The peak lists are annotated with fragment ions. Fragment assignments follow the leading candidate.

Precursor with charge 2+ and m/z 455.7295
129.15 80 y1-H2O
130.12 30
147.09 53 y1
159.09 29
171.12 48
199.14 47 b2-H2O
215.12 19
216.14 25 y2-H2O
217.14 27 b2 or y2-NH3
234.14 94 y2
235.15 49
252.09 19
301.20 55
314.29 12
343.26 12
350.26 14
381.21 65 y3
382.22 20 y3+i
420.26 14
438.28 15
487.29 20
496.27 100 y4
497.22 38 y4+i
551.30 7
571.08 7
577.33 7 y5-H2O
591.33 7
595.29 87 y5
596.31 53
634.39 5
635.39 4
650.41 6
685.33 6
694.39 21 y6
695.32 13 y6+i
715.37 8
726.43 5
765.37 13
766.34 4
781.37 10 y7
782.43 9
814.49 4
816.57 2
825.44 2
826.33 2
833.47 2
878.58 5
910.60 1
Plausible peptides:
- ESVVDFSK	0.99
Chemical formula: C40H63N9O15
Precursor mass error: +0.1 ppm
Bond coverage: 7 of 7
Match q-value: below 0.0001
Source protein: Glutamate receptor ionotropic, delta-1 (Grid1, Q61627)
Residues: 527-534
Protein's organism: Mus musculus
Observed mass: 909.444 Da
Order taken from the database: none

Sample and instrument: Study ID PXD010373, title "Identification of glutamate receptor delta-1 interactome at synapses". This one is from Mus musculus. The sample: strain: Swiss; material: brain synaptic membrane fraction; time: postnatal day 15; extract: immunoprecipitation, on-bead tryptic digest. Proteolysis was carried out with trypsin. Instrument: Orbitrap Fusion Lumos; fragmentation: HCD. The fragment scans are low resolution (about ±0.5 m/z).